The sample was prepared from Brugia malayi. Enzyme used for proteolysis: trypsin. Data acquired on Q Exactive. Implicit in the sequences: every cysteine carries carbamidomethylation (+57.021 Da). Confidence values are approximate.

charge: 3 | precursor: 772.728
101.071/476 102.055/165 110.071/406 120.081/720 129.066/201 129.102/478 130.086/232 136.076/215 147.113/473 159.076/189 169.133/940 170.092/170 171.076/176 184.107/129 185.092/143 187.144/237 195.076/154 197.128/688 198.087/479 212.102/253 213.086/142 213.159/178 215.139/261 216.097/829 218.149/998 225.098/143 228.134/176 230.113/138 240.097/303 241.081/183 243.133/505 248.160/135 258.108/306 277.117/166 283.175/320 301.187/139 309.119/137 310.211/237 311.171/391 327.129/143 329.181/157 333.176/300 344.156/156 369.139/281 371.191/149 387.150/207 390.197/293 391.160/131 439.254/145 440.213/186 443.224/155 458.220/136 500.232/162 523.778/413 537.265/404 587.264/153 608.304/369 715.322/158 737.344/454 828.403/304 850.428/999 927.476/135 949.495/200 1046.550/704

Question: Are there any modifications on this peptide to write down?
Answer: Yes, this peptide has deamidation on N20.

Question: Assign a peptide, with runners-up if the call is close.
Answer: GGTLEEQIVQTNPVLEAFGN(deam)AK 99%

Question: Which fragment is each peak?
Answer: 101.071 imm(Q); 102.055 imm(E); 120.081 imm(F); 129.102 y1-18; 130.086 y1-17; 147.113 y1; 159.076 internal GT; 169.133 internal PV-28; 184.107 internal NP-28; 187.144 internal TL-28; 197.128 internal PV; 198.087 b3-18; 212.102 internal NP; 213.159 internal IV; 215.139 internal TL; 216.097 b3; 218.149 y2; 228.134 internal VQ; 230.113 internal QT; 240.097 internal EQ-18; 243.133 internal LE; 258.108 internal EQ; 301.187 a4; 310.211 internal PVL; 311.171 b4-18; 329.181 b4; 333.176 y3; 344.156 internal QTN; 369.139 internal EEQ-18; 371.191 internal EQI; 387.150 internal EEQ; 390.197 y4; 391.160 internal AFGN(deam); 439.254 internal PVLE; 440.213 b5-18; 443.224 internal VQTN; 458.220 b5; 500.232 internal LEEQ; 523.778 y10^2; 537.265 y5; 587.264 b6; 608.304 y6; 715.322 b7; 737.344 y7; 828.403 b8; 850.428 y8; 927.476 b9; 949.495 y9; 1046.550 y10

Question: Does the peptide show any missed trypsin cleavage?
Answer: Missed sites: 0.

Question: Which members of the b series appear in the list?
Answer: b3, b4, b5, b6, b7, b8 and b9.

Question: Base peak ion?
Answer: Ion: y8. m/z: 850.428. Corresponds to the last 8 residues (LEAFGNAK), charge 1+.